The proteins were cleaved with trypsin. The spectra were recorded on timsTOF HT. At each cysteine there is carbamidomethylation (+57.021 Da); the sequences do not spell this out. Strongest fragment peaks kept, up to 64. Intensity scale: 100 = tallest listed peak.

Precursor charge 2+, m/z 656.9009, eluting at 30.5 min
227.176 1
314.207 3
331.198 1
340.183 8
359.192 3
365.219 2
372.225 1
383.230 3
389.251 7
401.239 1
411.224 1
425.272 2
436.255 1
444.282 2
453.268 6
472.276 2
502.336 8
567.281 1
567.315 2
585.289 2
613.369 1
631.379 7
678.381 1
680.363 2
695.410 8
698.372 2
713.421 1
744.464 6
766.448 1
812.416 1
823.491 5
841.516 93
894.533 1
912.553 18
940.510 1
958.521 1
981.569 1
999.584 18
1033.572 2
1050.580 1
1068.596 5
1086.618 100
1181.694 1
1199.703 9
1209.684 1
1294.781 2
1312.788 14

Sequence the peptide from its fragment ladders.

Taking the precursor at m/z 656.9009 with its charge of 2+, we get a neutral mass of 1311.787 Da.

y-ion series, C-terminus onward, starting at 19.018 (water plus a proton):
y ion 389.251: +370.233 = an unassigned stretch
y ion 502.336: +113.085 = L/I
y ion 631.379: +129.043 = E
y ion 744.464: +113.085 = L/I
y ion 841.516: +97.052 = P
y ion 912.553: +71.037 = A
y ion 999.584: +87.031 = S
y ion 1086.618: +87.034 = S
y ion 1199.703: +113.085 = L/I
Delta mass, final y ion to intact peptide (MH+): 113.09 = L/I

b-ion series, N-terminus onward, starting at 1.007 (a proton):
b2 227.176: +226.169 = possibly L/I + L/I
b3 314.207: +87.031 = S
b4 401.239: +87.032 = S
b5 472.276: +71.037 = A

Reading, N- to C-terminus: LLSSAPLEL[370.233 Da] (unresolved stretches are given as masses). Leu and Ile weigh the same, so both are written L.

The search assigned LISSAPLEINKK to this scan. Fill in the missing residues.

NKK accounts for the 370.233 gap (calc. 370.233).
The whole peptide comes to 1311.776 Da, against 1311.787 measured.

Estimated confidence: firm
Peak identities: 227.176 = b2, 314.207 = b3, 359.192 = int(ISSA), 372.225 = y3-NH3, 383.230 = b4-H2O, 389.251 = y3, 401.239 = b4, 411.224 = int(APLE), 444.282 = a5, 453.268 = int(PLEI), 472.276 = b5, 502.336 = y4, 567.315 = int(PLEIN), 613.369 = y5-H2O, 631.379 = y5, 695.410 = int(PLEINK), 744.464 = y6, 841.516 = y7, 912.553 = y8, 981.569 = y9-H2O, 999.584 = y9, 1086.618 = y10, 1181.694 = y11-H2O, 1199.703 = y11, 1312.788 = precursor